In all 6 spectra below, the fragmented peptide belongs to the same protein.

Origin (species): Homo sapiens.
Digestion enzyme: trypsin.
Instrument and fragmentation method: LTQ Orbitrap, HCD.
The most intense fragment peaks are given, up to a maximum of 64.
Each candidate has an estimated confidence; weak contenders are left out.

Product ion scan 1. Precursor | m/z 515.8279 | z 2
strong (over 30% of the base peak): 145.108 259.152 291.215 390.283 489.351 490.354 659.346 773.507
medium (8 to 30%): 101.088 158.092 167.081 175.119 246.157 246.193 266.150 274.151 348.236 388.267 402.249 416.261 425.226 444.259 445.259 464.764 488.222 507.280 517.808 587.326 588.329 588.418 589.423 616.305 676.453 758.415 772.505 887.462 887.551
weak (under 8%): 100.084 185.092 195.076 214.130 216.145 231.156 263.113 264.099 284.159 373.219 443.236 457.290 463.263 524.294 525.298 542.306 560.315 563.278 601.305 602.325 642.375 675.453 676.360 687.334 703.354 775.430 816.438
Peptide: [iTRAQ4plex]-NPSVVVK[iTRAQ4plex]
Confidence: 0.99
Competing matches: n/a
Annotated peaks:
291.215 y1
390.283 y2
145.108 intact tag
489.351 y3
259.152 b1
772.505 y6
266.150 int PSV-H2O
588.418 y4
425.226 b3-H2O
542.306 b4
443.236 b3
675.453 y5
231.156 a1
284.159 int PSV
524.294 b4-H2O

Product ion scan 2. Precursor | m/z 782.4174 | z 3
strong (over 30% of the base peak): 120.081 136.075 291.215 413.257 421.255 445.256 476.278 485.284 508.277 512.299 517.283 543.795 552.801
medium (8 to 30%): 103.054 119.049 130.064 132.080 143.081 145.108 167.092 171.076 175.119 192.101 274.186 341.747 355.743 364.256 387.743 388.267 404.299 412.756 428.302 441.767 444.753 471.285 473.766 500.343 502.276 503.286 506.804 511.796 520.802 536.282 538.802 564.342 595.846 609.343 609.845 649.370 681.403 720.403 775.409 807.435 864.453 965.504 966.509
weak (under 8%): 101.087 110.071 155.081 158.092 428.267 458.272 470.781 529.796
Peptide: [iTRAQ4plex]-M[Oxidation]K[iTRAQ4plex]PLDGSALYTGSALDFVR
Confidence: 0.99
Competing matches: n/a
Annotated peaks:
445.256 b5++
421.255 y3
508.277 b7-H2O++
543.795 b8-H2O++
552.801 b8++
120.081 Imm-F
517.283 b7++
136.075 Imm-Y
473.766 b6++
536.282 y4
720.403 y6
864.453 y8
807.435 y7
145.108 intact tag
175.119 y1
649.370 y5
609.343 b9++
966.509 y9 13C
965.504 y9
500.343 b2-CH4SO
564.342 b2
274.186 y2
387.743 b4++
158.092 y1-NH3

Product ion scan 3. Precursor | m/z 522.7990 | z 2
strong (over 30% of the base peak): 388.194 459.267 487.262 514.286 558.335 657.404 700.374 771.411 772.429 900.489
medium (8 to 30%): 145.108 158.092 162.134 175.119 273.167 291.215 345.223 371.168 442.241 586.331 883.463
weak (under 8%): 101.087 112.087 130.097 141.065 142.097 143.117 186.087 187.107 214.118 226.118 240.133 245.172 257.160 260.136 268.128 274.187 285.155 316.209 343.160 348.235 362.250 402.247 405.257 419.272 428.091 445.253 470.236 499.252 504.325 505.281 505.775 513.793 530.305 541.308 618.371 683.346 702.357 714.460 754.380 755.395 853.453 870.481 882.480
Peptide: [iTRAQ4plex]-QDVVNAVR
Confidence: 0.99
Competing matches: n/a
Annotated peaks:
657.404 y6
514.286 p-NH3++
388.194 b2
772.429 y7
558.335 y5
487.262 b3
459.267 y4
771.411 b6
700.374 b5
175.119 y1
273.167 b1
586.331 b4
145.108 intact tag
158.092 y1-NH3
371.168 b2-NH3
442.241 y4-NH3
345.223 y3
245.172 a1
513.793 p-H2O++
870.481 b7
754.380 b6-NH3
274.187 y2
112.087 Imm-R-NH3
683.346 b5-NH3
285.155 int VNA
257.160 y2-NH3
541.308 y5-NH3
214.118 int VN
470.236 b3-NH3
186.087 int NA
853.453 b7-NH3

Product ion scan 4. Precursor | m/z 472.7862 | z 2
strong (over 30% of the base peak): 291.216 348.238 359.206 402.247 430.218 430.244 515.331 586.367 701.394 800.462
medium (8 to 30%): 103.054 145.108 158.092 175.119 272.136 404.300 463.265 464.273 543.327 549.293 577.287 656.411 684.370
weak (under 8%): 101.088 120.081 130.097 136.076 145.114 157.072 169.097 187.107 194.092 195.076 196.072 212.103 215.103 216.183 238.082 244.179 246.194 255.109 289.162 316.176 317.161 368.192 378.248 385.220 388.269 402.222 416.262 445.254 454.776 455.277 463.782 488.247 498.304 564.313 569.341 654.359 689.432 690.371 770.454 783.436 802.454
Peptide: [iTRAQ4plex]-VDAILNR
Confidence: 0.99
Competing matches: n/a
Annotated peaks:
586.367 y5
701.394 y6
359.206 b2
515.331 y4
430.244 b3
402.247 y3
543.327 b4
464.273 p-NH3++
145.108 intact tag
175.119 y1
158.092 y1-NH3
656.411 b5
684.370 y6-NH3
272.136 y2-NH3
569.341 y5-NH3
244.179 b1
385.220 y3-NH3
463.782 p-H2O++
289.162 y2
216.183 a1
498.304 y4-NH3
770.454 b6

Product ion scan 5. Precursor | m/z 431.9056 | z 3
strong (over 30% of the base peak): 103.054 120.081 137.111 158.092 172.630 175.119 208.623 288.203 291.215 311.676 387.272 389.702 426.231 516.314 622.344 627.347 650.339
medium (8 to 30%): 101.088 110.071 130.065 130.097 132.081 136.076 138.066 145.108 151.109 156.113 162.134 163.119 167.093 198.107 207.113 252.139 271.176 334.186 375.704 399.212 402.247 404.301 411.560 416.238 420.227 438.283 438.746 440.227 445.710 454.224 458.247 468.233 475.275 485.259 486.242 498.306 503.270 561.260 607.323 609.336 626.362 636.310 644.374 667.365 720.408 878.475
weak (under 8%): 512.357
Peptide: [iTRAQ4plex]-RDSFQEVLR
Confidence: 0.99
Competing matches: n/a
Annotated peaks:
516.314 y4
387.272 y3
120.081 Imm-F
627.347 y5-NH3
175.119 y1
208.623 b2++
426.231 p-NH3+++
622.344 a4
389.702 b5++
288.203 y2
158.092 y1-NH3
650.339 b4
644.374 y5
486.242 b3-NH3
498.306 y4-H2O
399.212 b2-NH3
151.109 b1++
145.108 intact tag
454.224 b6++
445.710 b6-NH3++
416.238 b2
252.139 b3++
503.270 b3
475.275 a3
271.176 y2-NH3
878.475 y7
485.259 b3-H2O
626.362 y5-H2O

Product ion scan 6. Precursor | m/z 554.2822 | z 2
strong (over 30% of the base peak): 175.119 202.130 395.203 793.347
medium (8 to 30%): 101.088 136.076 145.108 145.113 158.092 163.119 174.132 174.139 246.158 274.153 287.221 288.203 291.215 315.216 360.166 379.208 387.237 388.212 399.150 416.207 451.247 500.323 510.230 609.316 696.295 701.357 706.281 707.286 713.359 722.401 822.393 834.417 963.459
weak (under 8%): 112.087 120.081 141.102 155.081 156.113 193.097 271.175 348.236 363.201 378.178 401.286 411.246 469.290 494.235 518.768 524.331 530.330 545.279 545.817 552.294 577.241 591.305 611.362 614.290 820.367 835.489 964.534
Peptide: [iTRAQ4plex]-GIPGEDGYR
Confidence: 0.99
Competing matches: n/a
Annotated peaks:
395.203 y3
793.347 y7
175.119 y1
202.130 b1
287.221 a2
145.108 intact tag
158.092 y1-NH3
696.295 y6
315.216 b2
510.230 y4
399.150 int PGED
136.076 Imm-Y
713.359 b6
155.081 int PG
545.279 p-H2O++
378.178 y3-NH3
112.087 Imm-R-NH3
469.290 b4

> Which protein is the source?
Collagen alpha-3(VI) chain (COL6A3, P12111).